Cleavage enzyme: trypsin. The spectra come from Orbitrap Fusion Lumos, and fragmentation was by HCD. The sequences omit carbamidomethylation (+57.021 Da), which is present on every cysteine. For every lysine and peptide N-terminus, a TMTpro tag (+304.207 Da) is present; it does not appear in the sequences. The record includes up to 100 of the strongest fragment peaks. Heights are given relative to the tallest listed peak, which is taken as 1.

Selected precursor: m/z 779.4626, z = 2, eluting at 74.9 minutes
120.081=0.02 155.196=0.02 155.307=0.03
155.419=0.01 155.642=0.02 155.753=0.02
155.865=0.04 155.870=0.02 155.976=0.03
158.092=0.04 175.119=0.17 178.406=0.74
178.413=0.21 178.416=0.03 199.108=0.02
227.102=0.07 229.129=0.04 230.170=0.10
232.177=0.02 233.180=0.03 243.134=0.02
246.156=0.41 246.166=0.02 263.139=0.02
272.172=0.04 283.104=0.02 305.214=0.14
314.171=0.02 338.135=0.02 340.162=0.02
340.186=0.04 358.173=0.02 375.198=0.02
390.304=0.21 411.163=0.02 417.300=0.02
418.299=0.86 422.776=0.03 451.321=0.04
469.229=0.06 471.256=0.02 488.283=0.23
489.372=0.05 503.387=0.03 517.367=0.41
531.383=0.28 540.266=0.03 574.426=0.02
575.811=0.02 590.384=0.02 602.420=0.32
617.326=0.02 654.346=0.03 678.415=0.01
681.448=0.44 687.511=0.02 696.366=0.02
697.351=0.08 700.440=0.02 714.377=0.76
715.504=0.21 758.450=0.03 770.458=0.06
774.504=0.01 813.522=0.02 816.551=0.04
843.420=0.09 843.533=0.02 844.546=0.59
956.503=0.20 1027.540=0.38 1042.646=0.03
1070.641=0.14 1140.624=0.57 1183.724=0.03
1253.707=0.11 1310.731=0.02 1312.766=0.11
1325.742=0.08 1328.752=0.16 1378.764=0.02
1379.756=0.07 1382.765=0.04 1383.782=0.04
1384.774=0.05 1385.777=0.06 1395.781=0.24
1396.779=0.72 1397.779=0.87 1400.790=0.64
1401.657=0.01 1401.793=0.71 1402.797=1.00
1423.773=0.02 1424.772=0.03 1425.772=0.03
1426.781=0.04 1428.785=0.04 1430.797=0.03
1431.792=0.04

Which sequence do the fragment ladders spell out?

The precursor at m/z 779.4626 with charge 2+ has a neutral mass of 1556.911 Da.

The y ladder begins at 19.018 (water plus a proton) and is read from the C-terminus:
y1 175.119: +156.101 = R
y2 246.156: +71.037 = A
y3 375.198: +129.042 = E
y4 488.283: +113.085 = L/I
y5 617.326: +129.043 = E
y6 714.377: +97.051 = P
y7 843.420: +129.043 = E
y8 956.503: +113.083 = L/I
y9 1027.540: +71.037 = A
y10 1140.624: +113.084 = L/I
Intact peptide (MH+) less the final y ion: 417.29 = L/I with the terminal +304.21

Starting from a proton (1.007), the b series reads from the N-terminus:
b1 418.299: +417.292 = L/I with the terminal +304.21
b2 531.383: +113.084 = L/I
b3 602.420: +71.037 = A
b4 715.504: +113.084 = L/I
b5 844.546: +129.042 = E
b7 1070.641: +226.095 = tentatively E + P, order unknown
b8 1183.724: +113.083 = L/I
b9 1312.766: +129.042 = E
Remaining mass between the last b ion and MH+ - H2O: 227.14 = tentatively A + R, or L/I + N, or Q + V, order unknown

The peptide that matches is LLALEPELEAR, with a calculated mass of 1556.910 Da. Caveat: nothing in these steps tells L from I.

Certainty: 99%
Marked peaks: y1-NH3 158.092, y1 175.119, int EP-CO 199.108, int EP 227.102, y2-NH3 229.129, int LE 243.134, y2 246.156, tag ion 305.214, int ALE 314.171, int LEP 340.186, y3-NH3 358.173, y3 375.198, a1 390.304, b1 418.299, int LEPE 469.229, y4-NH3 471.256, y4 488.283, a2 503.387, b2 531.383, int PELEA 540.266, a3 574.426, b3 602.420, y5 617.326, a4 687.511, y6-H2O 696.366, y6-NH3 697.351, y6 714.377, b4 715.504, precursor-H2O++ 770.458, a5 816.551, y7 843.420, b5 844.546, y8 956.503, y9 1027.540, a7 1042.646, b7 1070.641, y10 1140.624, b8 1183.724, b9 1312.766